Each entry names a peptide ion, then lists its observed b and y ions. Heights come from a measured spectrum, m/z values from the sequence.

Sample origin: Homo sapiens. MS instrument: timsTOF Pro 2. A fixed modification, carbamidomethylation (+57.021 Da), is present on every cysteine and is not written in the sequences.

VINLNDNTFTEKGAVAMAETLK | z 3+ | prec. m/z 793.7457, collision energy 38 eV
213.160 22 b2
327.203 61 b3
361.245 36 y3
440.287 9 b4
490.287 30 y4
559.816 28 y11^2
561.324 37 y5
624.337 8 y12^2
669.357 20 b6
674.861 32 y13^2
692.365 8 y6
695.354 9 b12^2
763.402 36 y7
783.400 9 b7
798.919 17 y15^2
855.940 84 y16^2
862.470 54 y8
913.454 11 y17^2
933.507 8 y9
970.475 51 y18^2
990.529 60 y10
1027.017 87 y19^2
1084.039 100 y20^2
1117.062 47 b21^2
1118.624 8 y11
1132.563 26 b10
1140.581 41 y21^2
1247.666 19 y12
1348.714 9 y13
1495.782 26 y14

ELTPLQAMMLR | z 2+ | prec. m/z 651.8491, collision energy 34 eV
243.134 76 b2
344.182 92 b3
419.243 89 y3
550.284 30 y4
621.321 87 y5
749.380 100 y6
753.414 15 b7
862.464 18 y7
959.516 100 y8
1060.564 32 y9

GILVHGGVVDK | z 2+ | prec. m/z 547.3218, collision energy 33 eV
262.140 48 y2
284.197 73 b3
361.208 83 y3
520.324 46 b5
574.320 23 y6
711.378 100 y7
810.447 81 y8
923.531 29 y9

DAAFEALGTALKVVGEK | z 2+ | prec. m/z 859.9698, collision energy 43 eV
258.108 89 b3
276.155 69 y2
333.177 62 y3
405.177 29 b4
432.245 100 y4
531.314 53 y5
534.219 49 b5
605.257 77 b6
659.409 58 y6
718.341 40 b7
772.493 54 y7
775.362 28 b8
843.530 12 y8
944.578 56 y9
1001.599 73 y10
1114.683 47 y11
1185.720 46 y12
1287.694 23 b13
1314.763 12 y13
1386.763 12 b14
1461.831 51 y14

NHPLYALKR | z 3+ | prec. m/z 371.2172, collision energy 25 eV
252.109 57 b2
303.214 31 y2
349.162 26 b3
405.219 30 b7^2
416.298 77 y3
462.246 77 b4
487.335 100 y4
650.398 12 y5
763.482 47 y6
860.535 77 y7

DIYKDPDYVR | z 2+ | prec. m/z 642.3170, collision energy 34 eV
229.118 52 b2
392.182 14 b3
437.251 11 y3
520.277 26 b4
552.278 11 y4
635.304 74 b5
649.330 100 y5
764.357 97 y6
847.383 42 b7
892.452 41 y7
1055.516 31 y8

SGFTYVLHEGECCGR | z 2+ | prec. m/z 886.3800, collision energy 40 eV
292.129 31 b3
393.177 47 b4
552.202 32 y4
556.240 35 b5
655.309 50 b6
738.266 63 y6
768.393 39 b7
867.308 45 y7
905.452 50 b8
1004.367 43 y8
1034.494 60 b9
1091.516 27 b10
1117.451 100 y9
1216.520 39 y10
1220.558 10 b11
1379.583 21 y11
1597.641 10 b14

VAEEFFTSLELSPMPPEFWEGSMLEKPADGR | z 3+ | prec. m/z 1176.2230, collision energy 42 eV
300.155 68 b3
515.257 47 y5
576.266 15 b5
723.335 15 b6
973.459 31 y17^2
1024.499 39 b9
1087.506 77 y19^2
1131.022 50 y20^2
1153.541 53 b10
1187.564 15 y21^2
1252.085 100 y22^2
1266.625 55 b11
1308.627 49 y23^2
1352.143 35 y24^2
1353.657 32 b12
1402.667 30 y25^2
1476.201 31 y26^2
1581.750 45 b14
1614.257 30 y28^2

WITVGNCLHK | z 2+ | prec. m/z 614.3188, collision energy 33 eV
284.172 36 y2
397.256 15 y3
557.286 100 y4
671.329 29 y5
728.351 92 y6
827.419 53 y7
928.467 55 y8
1041.551 15 y9

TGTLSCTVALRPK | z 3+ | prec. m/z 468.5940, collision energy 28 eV
260.124 26 b3
342.232 14 y6^2
373.208 9 b4
400.267 14 y3
460.240 18 b5
472.771 22 y8^2
513.351 19 y4
572.829 4 y10^2
584.388 100 y5
623.353 24 y11^2
651.864 5 y12^2
683.456 16 y6
784.504 8 y7
1031.567 9 y9
1144.651 5 y10

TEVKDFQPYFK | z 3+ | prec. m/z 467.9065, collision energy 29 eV
231.098 29 b2
294.181 59 y2
457.245 41 y3
458.261 50 b4
554.297 100 y4
573.288 26 b5
720.356 22 b6
829.424 10 y6
944.451 20 y7
945.468 13 b8

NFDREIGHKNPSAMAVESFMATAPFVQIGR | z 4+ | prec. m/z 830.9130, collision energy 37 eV
232.140 32 y2
345.224 20 y3
408.740 34 y7^2
444.259 12 y8^2
473.283 11 y4
485.230 12 b8^2
494.782 10 y9^2
549.278 13 b9^2
572.352 15 y5
606.299 14 b10^2
654.826 20 b11^2
662.289 5 b5
719.420 21 y6
733.860 20 b13^2
799.381 9 b14^2
816.473 100 y7
834.899 33 b15^2
884.433 10 b16^2
887.510 34 y8
948.955 5 b17^2
969.454 21 b8
988.557 25 y9
992.471 14 b18^2
1059.595 28 y10
1066.005 27 b19^2
1131.525 26 b20^2
1167.044 28 b21^2
1190.635 11 y11
1211.592 5 b10
1217.568 21 b22^2
1253.086 5 b23^2